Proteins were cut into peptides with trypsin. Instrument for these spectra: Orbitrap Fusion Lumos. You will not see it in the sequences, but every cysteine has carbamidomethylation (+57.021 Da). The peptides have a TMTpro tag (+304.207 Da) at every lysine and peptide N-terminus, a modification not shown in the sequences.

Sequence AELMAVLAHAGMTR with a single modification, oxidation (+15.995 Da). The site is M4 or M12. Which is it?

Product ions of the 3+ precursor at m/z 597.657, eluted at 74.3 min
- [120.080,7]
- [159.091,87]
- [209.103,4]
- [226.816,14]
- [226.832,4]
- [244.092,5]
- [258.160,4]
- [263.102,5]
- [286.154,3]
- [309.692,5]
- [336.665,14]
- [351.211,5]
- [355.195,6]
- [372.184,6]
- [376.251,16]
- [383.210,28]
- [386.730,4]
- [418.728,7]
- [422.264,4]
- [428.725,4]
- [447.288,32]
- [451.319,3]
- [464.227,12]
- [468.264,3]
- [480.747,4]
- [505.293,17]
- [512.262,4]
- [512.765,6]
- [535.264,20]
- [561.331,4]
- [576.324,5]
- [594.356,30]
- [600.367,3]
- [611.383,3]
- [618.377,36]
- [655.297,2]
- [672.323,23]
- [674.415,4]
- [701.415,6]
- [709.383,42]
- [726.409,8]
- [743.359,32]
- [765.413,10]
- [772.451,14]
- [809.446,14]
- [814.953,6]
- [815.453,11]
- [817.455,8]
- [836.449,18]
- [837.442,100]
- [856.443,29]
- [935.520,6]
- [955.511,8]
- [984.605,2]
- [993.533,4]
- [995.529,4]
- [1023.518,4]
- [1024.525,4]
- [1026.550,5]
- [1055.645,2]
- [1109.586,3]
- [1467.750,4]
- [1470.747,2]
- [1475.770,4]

Site assignment: M4 (AELM(ox)AVLAHAGMTR). Compatible with y6 at 672.323, y7 at 743.359 and y8 at 856.443: M4. Not compatible: M12.

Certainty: 99%
Assignments:
- 618.377: b3
- 743.359: y7
- 856.443: y8
- 672.323: y6
- 535.264: y5
- 836.449: b5
- 505.293: b2
- 376.251: b1
- 772.451: b5-CH4SO
- 336.665: y6^2
- 464.227: y4
- 765.413: b4
- 955.511: y9
- 372.184: y7^2
- 935.520: b6
- 701.415: b4-CH4SO
- 1026.550: y10
- 576.324: precursor-CH4SO^3
- 428.725: y8^2
- 1109.586: y11-CH4SO
- 600.367: b3-H2O
- 1055.645: b8-CH4SO
- 655.297: y6-NH3
- 984.605: b7-CH4SO